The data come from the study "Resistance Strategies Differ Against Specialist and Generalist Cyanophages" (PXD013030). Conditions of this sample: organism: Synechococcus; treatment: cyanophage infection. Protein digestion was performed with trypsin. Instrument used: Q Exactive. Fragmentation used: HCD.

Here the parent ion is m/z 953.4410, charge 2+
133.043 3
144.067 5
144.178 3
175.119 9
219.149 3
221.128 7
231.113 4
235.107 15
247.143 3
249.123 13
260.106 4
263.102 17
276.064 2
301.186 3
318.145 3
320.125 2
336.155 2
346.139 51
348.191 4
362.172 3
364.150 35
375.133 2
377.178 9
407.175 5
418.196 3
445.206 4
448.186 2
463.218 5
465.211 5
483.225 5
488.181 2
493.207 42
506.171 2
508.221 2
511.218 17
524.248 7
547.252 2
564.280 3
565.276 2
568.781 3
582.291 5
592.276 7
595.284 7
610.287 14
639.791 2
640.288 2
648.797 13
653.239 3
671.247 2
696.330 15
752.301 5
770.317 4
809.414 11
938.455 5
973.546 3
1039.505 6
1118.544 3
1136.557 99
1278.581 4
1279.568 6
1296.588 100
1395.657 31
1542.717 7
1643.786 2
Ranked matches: {"DFTFVC(+57.02)PTEITAFSDR": "99%"}
PTMs: carbamidomethylation on C6; Elemental formula: C85H124N20O28S; Calculated mass: 1904.8615 Da; Error: +3.1 ppm; Neutral mass: 1904.867 Da; Specificity: one end was not made by the enzyme; Stretches of unproven order: D1-F2, S14-D15
Fragment matches:
175.119 y1
377.178 y3
524.248 y4
595.284 y5
696.330 y6
809.414 y7
938.455 y8
1039.505 y9
1136.557 y10
568.781 y10^2
1296.588 y11
648.797 y11^2
1395.657 y12
1542.717 y13
263.102 b2
364.150 b3
511.218 b4
610.287 b5
770.317 b6
1118.544 y10-18
1278.581 y11-18
1279.568 y11-17
639.791 y11-18^2
640.288 y11-17^2
346.139 b3-18
493.207 b4-18
592.276 b5-18
752.301 b6-18
235.107 a2
336.155 a3
483.225 a4
582.291 a5
219.149 FV-28 internal
221.128 FT-28 internal
231.113 FT-18 internal
247.143 FV internal
249.123 FT internal
260.106 VC(+57.02) internal
348.191 TFV internal
407.175 FVC(+57.02) internal
488.181 C(+57.02)PTE internal
508.221 TFVC(+57.02) internal
133.043 immonium C(cam)